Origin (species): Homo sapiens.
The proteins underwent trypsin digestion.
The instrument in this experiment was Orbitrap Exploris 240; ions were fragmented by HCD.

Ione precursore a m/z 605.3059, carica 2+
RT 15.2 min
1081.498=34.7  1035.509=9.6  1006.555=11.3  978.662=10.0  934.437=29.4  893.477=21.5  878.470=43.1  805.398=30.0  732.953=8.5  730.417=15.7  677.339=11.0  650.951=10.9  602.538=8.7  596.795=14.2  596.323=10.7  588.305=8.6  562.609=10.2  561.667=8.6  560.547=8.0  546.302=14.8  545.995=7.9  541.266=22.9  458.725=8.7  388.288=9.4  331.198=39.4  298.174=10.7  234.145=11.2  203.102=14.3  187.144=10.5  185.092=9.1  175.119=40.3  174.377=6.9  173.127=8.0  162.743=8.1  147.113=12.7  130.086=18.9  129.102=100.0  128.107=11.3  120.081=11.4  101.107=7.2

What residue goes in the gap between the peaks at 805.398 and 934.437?
Gap: 129.039 | Match: glutamate (E) | Residue mass: 129.043

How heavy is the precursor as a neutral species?
It comes to 1208.597 Da, via (m/z − 1.00728) × 2.

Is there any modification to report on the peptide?
No, there is none to report.

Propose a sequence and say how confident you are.
KFEQMKQDR
Confidence: high

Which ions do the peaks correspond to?
101.11 is a1, 120.08 is imm. F, 175.12 is y1, 458.73 is y7-H2O++, 541.27 is y8++, 546.30 is y4, 596.80 is prec-NH3++, 677.34 is y5, 805.40 is y6, 934.44 is y7, 1035.51 is b8, 1081.50 is y8

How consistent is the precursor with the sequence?
Taking 605.3059 as the calculated m/z, the error equals 0.0 ppm.

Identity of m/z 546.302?
That peak, m/z 546.302, is y4: the last 4 residues (KQDR), charge 1+.

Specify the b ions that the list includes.
b8.